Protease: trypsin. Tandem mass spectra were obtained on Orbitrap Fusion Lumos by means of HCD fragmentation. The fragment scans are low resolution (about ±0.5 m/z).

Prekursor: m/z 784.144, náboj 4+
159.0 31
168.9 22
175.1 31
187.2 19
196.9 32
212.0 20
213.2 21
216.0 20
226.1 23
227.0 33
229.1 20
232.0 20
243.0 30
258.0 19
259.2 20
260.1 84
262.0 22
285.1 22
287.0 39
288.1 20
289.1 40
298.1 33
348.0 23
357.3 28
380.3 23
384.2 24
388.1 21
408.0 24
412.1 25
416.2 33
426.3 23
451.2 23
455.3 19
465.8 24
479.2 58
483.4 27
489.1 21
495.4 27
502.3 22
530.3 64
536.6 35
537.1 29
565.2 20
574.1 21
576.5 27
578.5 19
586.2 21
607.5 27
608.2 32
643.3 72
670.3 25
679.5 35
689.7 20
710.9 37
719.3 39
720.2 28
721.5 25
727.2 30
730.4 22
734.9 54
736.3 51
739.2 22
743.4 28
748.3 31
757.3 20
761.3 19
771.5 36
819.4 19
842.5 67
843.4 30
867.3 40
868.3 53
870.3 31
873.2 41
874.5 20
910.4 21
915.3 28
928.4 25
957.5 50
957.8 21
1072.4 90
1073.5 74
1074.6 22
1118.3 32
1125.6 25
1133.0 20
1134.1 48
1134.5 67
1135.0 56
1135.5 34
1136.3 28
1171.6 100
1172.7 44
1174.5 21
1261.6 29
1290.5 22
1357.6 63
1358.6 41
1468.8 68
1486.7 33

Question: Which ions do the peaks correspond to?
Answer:
y10: 1171.6
y9: 1072.4
b2: 260.1
y9 iso1: 1073.5
y5: 643.3
y19^2: 1134.5
y7: 842.5
y4: 530.3
y11: 1357.6
y8^2: 479.2
y8: 957.5
y10 iso1: 1172.7
y11 iso1: 1358.6
y14^2: 873.2
b7: 867.3
y6: 771.5
y11^2: 679.5
y3: 416.2
imm(W): 159.0
y1: 175.1
y7 iso1: 843.4
b11: 1261.6
y12^2: 743.4
y10^2: 586.2
b10: 1174.5
a2: 232.0
y2: 288.1

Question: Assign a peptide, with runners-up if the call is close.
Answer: MQLDLHEPPLSQC[Carbamidomethyl]VQWVDDAKLNQLR
Match probability: 99%

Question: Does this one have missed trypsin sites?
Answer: The number of missed sites is 1: after K21.

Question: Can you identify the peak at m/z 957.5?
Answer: Peak at m/z 957.5, assigned y8: the last 8 residues (DAKLNQLR), charge 1+.